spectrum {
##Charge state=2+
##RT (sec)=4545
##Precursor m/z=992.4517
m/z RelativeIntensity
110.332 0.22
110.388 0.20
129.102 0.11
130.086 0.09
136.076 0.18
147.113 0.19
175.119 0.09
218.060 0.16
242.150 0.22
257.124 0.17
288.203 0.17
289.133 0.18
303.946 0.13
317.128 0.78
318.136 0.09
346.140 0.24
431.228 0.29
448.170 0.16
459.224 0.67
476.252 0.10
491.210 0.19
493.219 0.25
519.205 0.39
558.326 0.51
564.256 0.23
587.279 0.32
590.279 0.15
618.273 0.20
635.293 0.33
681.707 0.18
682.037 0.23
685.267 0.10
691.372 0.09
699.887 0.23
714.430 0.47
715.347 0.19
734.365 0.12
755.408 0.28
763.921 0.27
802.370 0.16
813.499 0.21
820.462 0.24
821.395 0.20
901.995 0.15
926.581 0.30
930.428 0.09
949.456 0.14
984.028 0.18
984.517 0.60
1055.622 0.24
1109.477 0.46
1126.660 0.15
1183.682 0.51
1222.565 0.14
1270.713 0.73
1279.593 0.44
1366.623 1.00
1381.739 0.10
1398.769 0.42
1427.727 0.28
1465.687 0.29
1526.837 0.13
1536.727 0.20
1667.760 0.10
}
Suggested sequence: C[Carbamidomethyl]GVMAVSGLC[Carbamidomethyl]QSVAASC[Carbamidomethyl]AR
Confidence: very strong
Elemental formula: C77H134N26O27S4; Error: +4.7 ppm; Explained intensity: 39%; Bonds covered: 15 of 18; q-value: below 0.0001
What each peak is: y(1) at 175.119; b(2) at 218.060; internal VAA at 242.150; a(3) at 289.133; b(3) at 317.128; b(4) at 448.170; a(5) at 491.210; y(4) at 493.219; b(5) at 519.205; y(5) at 564.256; a(6) at 590.279; b(6) at 618.273; y(6) at 635.293; y(7) at 734.365; y(8) at 821.395; y(9) at 949.456; y(10) at 1109.477; y(11) at 1222.565; y(12) at 1279.593; y(13) at 1366.623; y(14) at 1465.687; y(15) at 1536.727; y(16) at 1667.760

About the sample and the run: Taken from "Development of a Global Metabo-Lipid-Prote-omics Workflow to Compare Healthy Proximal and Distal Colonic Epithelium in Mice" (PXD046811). Organism(s): Mus musculus. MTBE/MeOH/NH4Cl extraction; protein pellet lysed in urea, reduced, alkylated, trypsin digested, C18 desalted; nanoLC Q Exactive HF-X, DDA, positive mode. Conditions of this sample: genotype: wild type; health: healthy. Enzymatic digestion was performed using trypsin. Fragmentation was carried out by HCD, with Q Exactive HF-X as the instrument.